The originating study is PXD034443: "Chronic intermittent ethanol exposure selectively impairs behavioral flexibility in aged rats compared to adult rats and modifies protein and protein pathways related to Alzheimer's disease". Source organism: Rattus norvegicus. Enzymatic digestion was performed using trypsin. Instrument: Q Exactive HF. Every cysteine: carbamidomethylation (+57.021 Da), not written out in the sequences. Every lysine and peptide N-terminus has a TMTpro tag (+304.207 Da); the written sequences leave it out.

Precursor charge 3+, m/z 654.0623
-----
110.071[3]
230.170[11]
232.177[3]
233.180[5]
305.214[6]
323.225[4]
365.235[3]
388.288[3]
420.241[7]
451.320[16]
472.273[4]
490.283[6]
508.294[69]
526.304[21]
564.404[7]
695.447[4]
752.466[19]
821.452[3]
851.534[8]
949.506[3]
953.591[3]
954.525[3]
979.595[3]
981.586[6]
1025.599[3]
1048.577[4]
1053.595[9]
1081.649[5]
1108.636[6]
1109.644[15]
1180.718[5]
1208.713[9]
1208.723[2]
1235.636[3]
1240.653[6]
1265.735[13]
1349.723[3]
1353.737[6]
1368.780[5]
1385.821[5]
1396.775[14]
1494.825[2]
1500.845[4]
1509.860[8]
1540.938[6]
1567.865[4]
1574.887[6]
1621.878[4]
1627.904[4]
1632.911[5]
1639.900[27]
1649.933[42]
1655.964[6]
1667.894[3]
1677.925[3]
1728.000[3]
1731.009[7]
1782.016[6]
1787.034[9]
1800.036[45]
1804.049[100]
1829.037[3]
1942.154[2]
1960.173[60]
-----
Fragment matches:
m/z 451.320: y1+
m/z 564.404: y2+
m/z 695.447: y3+
m/z 752.466: y4+
m/z 851.534: y5+
m/z 979.595: y6+
m/z 1108.636: y7+
m/z 1540.938: y8+
m/z 420.241: b1+
m/z 981.586: b3+
m/z 1109.644: b4+
m/z 1208.713: b5+
m/z 1265.735: b6+
m/z 1396.775: b7+
m/z 1509.860: b8+
m/z 953.591: a3+
m/z 1081.649: a4+
m/z 1180.718: a5+
m/z 1368.780: a7+
m/z 1960.173: precursor+
m/z 305.214: tag ion
Best match: DKEQVGMIK [0.99]
Modified residues: only the fixed ones; Mass error: +0.3 ppm; Share of listed intensity explained: 32%; Bond coverage: 8 of 8; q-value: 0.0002; Neutral mass: 1959.165 Da